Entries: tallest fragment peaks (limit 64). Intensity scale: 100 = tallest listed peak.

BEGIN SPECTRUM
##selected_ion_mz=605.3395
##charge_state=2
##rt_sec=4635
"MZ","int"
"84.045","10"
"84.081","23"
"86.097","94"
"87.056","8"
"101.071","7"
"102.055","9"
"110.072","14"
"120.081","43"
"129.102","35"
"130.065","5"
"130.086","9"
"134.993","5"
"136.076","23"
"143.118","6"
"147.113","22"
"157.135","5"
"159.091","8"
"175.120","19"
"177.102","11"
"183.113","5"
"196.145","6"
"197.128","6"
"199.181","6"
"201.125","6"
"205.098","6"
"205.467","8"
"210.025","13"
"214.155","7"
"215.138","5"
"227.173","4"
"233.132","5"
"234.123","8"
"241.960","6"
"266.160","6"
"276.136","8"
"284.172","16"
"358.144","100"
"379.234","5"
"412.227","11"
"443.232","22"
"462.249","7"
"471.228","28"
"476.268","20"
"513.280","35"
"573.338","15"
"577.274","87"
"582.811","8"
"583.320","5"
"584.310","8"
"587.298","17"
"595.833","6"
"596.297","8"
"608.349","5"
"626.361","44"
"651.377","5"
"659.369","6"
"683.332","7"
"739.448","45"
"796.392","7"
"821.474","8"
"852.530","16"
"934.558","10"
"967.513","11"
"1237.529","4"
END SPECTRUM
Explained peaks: 147.113: y1 +K, 284.172: y2 +H, 412.227: y4 +GA, 513.280: y5 +T, 626.361: y6 +I, 739.448: y7 +L, 852.530: y8 +I, 358.144: b3 +[-18.0106]-EVM[+15.9949], 471.228: b4 +I, 584.310: b5 +L, 129.102: y1-H2O, 130.086: y1-NH3, 266.160: y2-H2O, 608.349: y6-H2O, 84.045: a1, 183.113: a2, 443.232: a4, 573.338: prec-CH4SO++, 197.128: int IT-H2O, 199.181: int IL-CO, 215.138: int IT, 227.173: int IL, 84.081: Imm-K-NH3, 86.097: Imm-L/I, 102.055: Imm-E, 110.072: Imm-H
Interpretation: [-18.0106]-EVM[+15.9949]ILITGAHK
Assignment confidence: 75%
Neutral mass: 1208.664 Da

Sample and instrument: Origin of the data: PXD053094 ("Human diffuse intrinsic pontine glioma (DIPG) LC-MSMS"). Sample: Homo sapiens. Sample conditions: material: anti-Flag immunoprecipitate from whole-cell lysate; extract: Flag affinity pull-down, SDS-PAGE gel bands. Digested with trypsin. Spectra were recorded on Q Exactive HF using HCD fragmentation.